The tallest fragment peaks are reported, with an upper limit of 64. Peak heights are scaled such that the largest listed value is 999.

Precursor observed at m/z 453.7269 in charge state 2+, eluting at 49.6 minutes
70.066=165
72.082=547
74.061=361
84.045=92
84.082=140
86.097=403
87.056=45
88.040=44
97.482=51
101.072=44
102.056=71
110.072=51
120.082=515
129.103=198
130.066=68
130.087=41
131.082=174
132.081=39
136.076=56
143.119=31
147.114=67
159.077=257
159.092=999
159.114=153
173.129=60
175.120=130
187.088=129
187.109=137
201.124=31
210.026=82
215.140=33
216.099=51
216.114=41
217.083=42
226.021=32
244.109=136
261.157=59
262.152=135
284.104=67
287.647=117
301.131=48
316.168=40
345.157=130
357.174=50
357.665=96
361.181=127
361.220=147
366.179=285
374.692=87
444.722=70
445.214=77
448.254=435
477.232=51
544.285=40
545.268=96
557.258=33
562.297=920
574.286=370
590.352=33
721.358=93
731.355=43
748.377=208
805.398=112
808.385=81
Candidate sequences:
1. TGWNSVSR	99%
Modifications: none
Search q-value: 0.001
Stretches of unproven order: none
Ions assigned: V immonium (72.082), a_1 (74.061), N immonium (87.056), a_2 (131.082), b_2 (159.077), W immonium (159.092), internal-SV-CO (159.114), y_1 (175.120), internal-SV (187.109), y_4-NH3 2+ (216.114), internal-GW (244.109), y_2 (262.152), internal-WN (301.131), b_3 (345.157), y_3 (361.220), y_6-NH3 2+ (366.179), y_6 2+ (374.692), p-H2O 2+ (444.722), p-NH3 2+ (445.214), y_4 (448.254), y_5-H2O (544.285), y_5-NH3 (545.268), y_5 (562.297), y_6-NH3 (731.355), y_6 (748.377), y_7 (805.398)

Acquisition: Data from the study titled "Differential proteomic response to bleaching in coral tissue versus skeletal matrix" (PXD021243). The sample: organism: Montipora capitata; material: skeletal matrix; treatment: non-bleached. Protease: trypsin. Spectra from Q Exactive, fragmentation method HCD.